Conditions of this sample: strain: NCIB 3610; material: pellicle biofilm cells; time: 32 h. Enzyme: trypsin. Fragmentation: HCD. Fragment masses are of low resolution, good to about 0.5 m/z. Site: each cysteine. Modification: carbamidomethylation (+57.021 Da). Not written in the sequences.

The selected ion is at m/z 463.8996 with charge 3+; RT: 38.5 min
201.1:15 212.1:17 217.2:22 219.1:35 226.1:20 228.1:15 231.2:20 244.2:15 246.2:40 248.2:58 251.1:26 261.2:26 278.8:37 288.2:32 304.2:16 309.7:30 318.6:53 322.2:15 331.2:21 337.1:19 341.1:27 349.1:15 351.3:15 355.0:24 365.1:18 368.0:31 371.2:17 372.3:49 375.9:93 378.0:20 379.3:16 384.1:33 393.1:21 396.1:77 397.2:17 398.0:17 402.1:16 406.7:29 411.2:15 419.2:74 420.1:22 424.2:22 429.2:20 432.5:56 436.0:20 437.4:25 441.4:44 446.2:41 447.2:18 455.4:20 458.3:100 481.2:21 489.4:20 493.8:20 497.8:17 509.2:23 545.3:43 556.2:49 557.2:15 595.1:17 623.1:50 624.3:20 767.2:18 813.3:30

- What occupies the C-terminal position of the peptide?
  Arginine (R)

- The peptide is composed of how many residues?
  The peptide has 11 residues.

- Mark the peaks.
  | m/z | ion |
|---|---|
| 288.2 | y2 |
| 419.2 | y3 |
| 556.2 | y4 |
| 384.1 | y6^2+ |
| 441.4 | y7^2+ |
| 497.8 | y8^2+ |
| 396.1 | b3 |
| 509.2 | b4 |
| 368.0 | a3 |
| 481.2 | a4 |
| 397.2 | b3 13C |
| 420.1 | y3 13C |
| 557.2 | y4 13C |

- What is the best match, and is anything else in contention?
  [Gln->pyro-Glu]-QFHINPNHMLR
Match probability: 0.98
Other candidates: nothing close

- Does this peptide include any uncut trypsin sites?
  No missed cleavages.

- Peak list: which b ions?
  b3 and b4.

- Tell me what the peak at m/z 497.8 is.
  You are looking at y8^2+ at m/z 497.8, which corresponds to the last 8 residues (INPNHMLR), charge 2+.

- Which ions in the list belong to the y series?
  y2, y3, y4, y6, y7 and y8.